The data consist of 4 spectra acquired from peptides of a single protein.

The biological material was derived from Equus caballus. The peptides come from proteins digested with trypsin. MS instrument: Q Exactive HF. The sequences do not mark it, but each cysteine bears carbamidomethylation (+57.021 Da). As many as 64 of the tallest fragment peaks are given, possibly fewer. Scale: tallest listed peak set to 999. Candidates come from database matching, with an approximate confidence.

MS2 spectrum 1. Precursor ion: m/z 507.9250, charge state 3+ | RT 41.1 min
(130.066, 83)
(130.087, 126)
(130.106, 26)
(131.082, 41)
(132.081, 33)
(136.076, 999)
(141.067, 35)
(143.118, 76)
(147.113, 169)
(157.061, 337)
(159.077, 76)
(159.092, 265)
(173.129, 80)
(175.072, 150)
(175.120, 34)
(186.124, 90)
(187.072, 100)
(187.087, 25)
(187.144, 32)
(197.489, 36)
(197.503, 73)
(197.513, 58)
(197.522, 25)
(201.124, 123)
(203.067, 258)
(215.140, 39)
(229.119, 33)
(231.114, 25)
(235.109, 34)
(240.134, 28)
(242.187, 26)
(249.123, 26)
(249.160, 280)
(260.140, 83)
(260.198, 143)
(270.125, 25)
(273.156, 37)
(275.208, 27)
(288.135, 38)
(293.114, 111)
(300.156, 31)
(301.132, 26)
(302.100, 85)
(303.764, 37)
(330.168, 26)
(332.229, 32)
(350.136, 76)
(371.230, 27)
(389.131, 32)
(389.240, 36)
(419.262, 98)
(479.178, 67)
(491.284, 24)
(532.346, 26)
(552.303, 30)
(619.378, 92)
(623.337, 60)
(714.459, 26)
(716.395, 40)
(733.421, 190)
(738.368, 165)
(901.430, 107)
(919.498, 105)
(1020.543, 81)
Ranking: {"SDADLTWNSLSGKK": "high, 99%"}
Assigned peaks: 130.087 y1-NH3+ | 147.113 y1+ | 159.092 imm W | 175.072 a2+ | 203.067 b2+ | 273.156 SGK internal | 275.208 y2+ | 300.156 ADL internal | 302.100 DAD internal | 330.168 DLT internal | 332.229 y3+ | 389.131 b4+ | 419.262 y4+ | 532.346 y5+ | 619.378 y6+ | 716.395 y7-NH3+ | 733.421 y7+ | 919.498 y8+ | 1020.543 y9+

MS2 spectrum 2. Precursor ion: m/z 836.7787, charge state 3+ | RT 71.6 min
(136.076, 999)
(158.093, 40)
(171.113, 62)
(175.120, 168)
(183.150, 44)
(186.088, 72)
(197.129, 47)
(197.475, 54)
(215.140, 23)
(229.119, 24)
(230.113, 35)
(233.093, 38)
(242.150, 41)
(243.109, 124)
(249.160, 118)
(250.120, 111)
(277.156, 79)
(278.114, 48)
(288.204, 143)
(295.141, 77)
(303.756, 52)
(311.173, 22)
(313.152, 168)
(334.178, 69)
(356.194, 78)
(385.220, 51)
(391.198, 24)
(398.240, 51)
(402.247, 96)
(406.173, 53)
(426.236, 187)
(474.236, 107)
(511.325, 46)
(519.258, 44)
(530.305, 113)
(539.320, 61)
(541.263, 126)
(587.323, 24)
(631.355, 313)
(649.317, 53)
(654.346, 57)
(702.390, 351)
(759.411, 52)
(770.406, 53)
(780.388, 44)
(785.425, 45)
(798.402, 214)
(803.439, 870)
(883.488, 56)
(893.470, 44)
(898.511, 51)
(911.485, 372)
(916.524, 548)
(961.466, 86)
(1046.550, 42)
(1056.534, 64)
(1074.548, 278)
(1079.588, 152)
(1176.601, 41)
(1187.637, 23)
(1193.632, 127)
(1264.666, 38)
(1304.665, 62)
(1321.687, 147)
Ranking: {"IPSQIDSGLYLGANYLTATQNLR": "high, 99%"}
Assigned peaks: 136.076 imm Y | 158.093 y1-NH3+ | 171.113 GL internal | 175.120 y1+ | 183.150 a2+ | 186.088 AN internal | 197.129 LT-H2O internal | 215.140 LT internal | 229.119 ID internal | 230.113 TQ internal | 242.150 QI internal | 243.109 QN internal | 249.160 LY-CO internal | 250.120 NY-CO internal | 277.156 LY internal | 278.114 NY internal | 288.204 y2+ | 295.141 PSQ-H2O internal | 313.152 PSQ internal | 334.178 GLY internal | 356.194 QNL internal | 385.220 y3-NH3+ | 391.198 NYL internal | 398.240 a4+ | 402.247 y3+ | 406.173 GANY internal | 426.236 b4+ | 511.325 a5+ | 530.305 y4+ | 539.320 b5+ | 541.263 PSQID internal | 631.355 y5+ | 654.346 b6+ | 702.390 y6+ | 770.406 a8+ | 780.388 b8-H2O+ | 785.425 y7-H2O+ | 798.402 b8+ | 803.439 y7+ | 883.488 a9+ | 893.470 b9-H2O+ | 898.511 y8-H2O+ | 911.485 b9+ | 916.524 y8+ | 1046.550 a10+ | 1056.534 b10-H2O+ | 1074.548 b10+ | 1079.588 y9+ | 1176.601 y10-NH3+ | 1187.637 b11+ | 1193.632 y10+ | 1264.666 y11+ | 1304.665 y12-NH3+ | 1321.687 y12+

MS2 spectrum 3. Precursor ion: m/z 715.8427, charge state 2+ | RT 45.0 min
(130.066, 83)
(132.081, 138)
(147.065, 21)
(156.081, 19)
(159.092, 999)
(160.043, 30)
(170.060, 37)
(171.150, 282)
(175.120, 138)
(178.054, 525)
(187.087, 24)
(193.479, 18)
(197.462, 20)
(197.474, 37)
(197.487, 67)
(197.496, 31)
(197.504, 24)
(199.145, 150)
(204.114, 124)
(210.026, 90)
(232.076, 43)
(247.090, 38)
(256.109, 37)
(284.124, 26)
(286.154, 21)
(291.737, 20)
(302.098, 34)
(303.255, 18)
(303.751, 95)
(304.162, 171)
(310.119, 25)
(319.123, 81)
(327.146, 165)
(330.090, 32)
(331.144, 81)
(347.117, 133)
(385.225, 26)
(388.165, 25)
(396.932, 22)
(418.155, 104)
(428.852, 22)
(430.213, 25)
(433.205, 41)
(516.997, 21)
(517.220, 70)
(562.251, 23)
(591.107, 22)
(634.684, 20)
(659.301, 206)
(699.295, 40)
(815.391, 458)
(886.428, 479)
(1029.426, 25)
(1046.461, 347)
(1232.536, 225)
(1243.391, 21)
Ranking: {"VVWCAVGPEEER": "high, 99%"}
Assigned peaks: 159.092 imm W | 171.150 a2+ | 175.120 y1+ | 199.145 b2+ | 232.076 CA internal | 284.124 GPE internal | 286.154 y2-H2O+ | 304.162 y2+ | 319.123 WC-CO internal | 331.144 CAV internal | 347.117 WC internal | 385.225 b3+ | 388.165 CAVG internal | 418.155 WCA internal | 433.205 y3+ | 517.220 VWCA internal | 562.251 y4+ | 659.301 y5+ | 699.295 y6-NH3+ | 815.391 y7+ | 886.428 y8+ | 1029.426 y9-NH3+ | 1046.461 y9+ | 1232.536 y10+

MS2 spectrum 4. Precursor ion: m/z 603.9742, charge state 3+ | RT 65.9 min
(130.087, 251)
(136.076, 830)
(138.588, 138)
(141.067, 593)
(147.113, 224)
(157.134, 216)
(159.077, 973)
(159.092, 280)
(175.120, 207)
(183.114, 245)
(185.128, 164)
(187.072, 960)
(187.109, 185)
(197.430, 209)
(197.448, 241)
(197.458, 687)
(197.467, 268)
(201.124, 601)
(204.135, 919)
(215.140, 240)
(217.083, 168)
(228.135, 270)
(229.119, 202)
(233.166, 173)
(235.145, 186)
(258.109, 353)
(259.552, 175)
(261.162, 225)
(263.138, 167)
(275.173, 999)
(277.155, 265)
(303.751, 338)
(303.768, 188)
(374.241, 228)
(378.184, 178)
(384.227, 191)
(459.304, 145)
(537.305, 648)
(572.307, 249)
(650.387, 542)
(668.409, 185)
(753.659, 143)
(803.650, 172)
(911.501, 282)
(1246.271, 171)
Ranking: {"GEADALNLDGGFIYVAGK": "high, 99%"}
Assigned peaks: 130.087 y1-NH3+ | 136.076 imm Y | 147.113 y1+ | 157.134 AL-CO internal | 159.077 a2+ | 185.128 AL internal | 187.072 b2+ | 187.109 y2-NH3+ | 201.124 LD-CO internal | 204.135 y2+ | 228.135 LN internal | 229.119 LD internal | 233.166 FI-CO internal | 235.145 YV-CO internal | 258.109 b3+ | 261.162 FI internal | 263.138 YV internal | 275.173 y3+ | 277.155 IY internal | 374.241 y4+ | 537.305 y5+ | 650.387 y6+ | 911.501 y9+

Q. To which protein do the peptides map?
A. Lactotransferrin (LTF, O77811).

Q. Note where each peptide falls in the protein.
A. IPSQIDSGLYLGANYLTATQNLR (316-338), VVWCAVGPEEER (351-362), GEADALNLDGGFIYVAGK (393-410), SDADLTWNSLSGKK (448-461).

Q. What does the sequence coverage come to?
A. 10% of the protein: 67 of 695 residues.